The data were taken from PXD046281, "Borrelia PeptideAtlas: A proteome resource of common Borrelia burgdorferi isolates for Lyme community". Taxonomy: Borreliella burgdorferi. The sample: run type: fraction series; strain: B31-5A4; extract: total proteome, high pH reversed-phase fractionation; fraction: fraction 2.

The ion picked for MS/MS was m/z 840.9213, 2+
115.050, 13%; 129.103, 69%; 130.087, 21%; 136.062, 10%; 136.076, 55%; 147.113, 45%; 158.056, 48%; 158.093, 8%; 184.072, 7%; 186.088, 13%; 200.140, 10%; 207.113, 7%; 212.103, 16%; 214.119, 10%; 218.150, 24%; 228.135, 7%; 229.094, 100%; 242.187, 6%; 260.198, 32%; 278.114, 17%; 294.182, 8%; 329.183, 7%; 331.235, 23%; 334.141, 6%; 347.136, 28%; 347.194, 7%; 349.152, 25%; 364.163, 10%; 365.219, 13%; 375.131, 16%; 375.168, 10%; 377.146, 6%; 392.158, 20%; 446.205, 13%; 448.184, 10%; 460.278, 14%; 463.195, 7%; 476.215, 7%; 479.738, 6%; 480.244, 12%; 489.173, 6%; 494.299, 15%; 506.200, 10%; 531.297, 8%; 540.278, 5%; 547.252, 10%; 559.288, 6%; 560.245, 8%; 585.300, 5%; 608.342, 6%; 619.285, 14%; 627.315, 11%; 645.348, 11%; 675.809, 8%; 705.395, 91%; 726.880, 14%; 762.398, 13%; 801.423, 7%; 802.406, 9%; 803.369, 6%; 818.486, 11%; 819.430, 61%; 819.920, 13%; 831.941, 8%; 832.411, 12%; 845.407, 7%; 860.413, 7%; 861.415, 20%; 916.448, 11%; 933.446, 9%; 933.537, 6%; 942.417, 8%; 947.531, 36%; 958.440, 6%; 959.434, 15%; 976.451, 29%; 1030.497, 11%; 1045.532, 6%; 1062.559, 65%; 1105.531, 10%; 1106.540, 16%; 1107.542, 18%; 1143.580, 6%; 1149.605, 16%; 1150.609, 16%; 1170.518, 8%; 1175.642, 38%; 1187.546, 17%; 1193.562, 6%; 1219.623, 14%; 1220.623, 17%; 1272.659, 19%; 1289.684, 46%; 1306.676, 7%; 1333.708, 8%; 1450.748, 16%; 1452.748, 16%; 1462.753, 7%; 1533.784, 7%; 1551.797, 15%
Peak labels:
147.113: y1
260.198: y2
331.235: y3
494.299: y4
608.342: y5
705.395: y6
819.430: y7
947.531: y8
1062.559: y9
1175.642: y10
1289.684: y11
645.348: y11(2+)
1452.748: y12
726.880: y12(2+)
762.398: y13(2+)
976.451: b8
1187.546: b10
675.809: b11(2+)
129.103: y1-18
130.087: y1-17
242.187: y2-18
802.406: y7-17
1045.532: y9-17
1272.659: y11-17
958.440: b8-18
1170.518: b10-17
832.411: parent-17(2+)
200.140: int NL-28
212.103: int NP
228.135: int NL
278.114: int YN
349.152: int AYN
375.168: int PNY
446.205: int PNYA
559.288: int PNYAL
136.076: imm(Y)
First choice: (+42.01)-N(+0.98)AYNLDKNPNYALK (fairly high, 90%)
PTMs: acetylation on the N-terminus and deamidation on N1
Formula: C75H113N19O25
Calculated mass: 1679.8155 Da
Share of listed intensity explained: 52%
Observed mass: 1679.828 Da
Residues the ladder does not order: none